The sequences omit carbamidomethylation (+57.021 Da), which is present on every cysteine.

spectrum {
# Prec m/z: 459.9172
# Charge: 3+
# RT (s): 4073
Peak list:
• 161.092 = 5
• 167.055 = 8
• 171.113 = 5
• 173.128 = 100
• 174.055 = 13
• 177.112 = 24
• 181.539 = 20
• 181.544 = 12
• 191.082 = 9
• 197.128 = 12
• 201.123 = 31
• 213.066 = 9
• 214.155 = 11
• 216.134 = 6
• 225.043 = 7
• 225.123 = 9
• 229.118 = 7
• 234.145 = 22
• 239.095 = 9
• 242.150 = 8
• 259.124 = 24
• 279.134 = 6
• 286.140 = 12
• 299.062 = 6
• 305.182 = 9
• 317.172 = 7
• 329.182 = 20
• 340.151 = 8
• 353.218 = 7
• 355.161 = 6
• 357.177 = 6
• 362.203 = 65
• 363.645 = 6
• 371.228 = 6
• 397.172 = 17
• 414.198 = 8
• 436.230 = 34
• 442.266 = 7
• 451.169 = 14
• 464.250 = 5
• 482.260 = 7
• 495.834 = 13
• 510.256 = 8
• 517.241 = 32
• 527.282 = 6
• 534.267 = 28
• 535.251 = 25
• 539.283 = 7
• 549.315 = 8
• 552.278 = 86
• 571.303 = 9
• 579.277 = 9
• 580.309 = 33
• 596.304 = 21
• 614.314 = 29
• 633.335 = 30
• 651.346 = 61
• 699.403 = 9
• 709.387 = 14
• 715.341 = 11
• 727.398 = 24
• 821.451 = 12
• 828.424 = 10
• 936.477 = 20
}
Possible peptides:
1. SIQLDGLVW(kyn)GASK - good, 90%
Molecular formula: C61H100N16O20 | Calculated mass: 1376.7300 Da | Error: -0.2 ppm | Intensity explained: 65% | Backbone bonds with an ion: 10 of 12 | Organism: Homo sapiens | Observed mass: 1376.730 Da | Residues the ladder does not order: S1-I2, S12-K13
Annotation:
  173.128 a2
  552.278 y5
  362.203 y4
  651.346 y6
  580.309 y11-18^2
  201.123 b2
  633.335 y6-18
  614.314 b6
  534.267 y5-18
  535.251 y5-17
  727.398 b7
  234.145 y2
  596.304 b6-18
  329.182 b3
  936.477 y9
  709.387 b7-18
  821.451 y8
  286.140 int LDG
  214.155 int IQ-28
  305.182 y3
  699.403 a7
  242.150 int IQ
  414.198 int QLDG
  317.172 y6-18^2
  229.118 int LD
  442.266 b4
  539.283 b5-18
  357.177 int QLD
  216.134 y2-18
  171.113 int GL

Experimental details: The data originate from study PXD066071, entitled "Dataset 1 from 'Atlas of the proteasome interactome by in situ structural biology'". The origin of the sample is Homo sapiens. Sample details: treatment: in situ SDA crosslinking with UV; fraction: SEC fraction 10. Protease used: trypsin. The instrument in this experiment was Orbitrap Eclipse.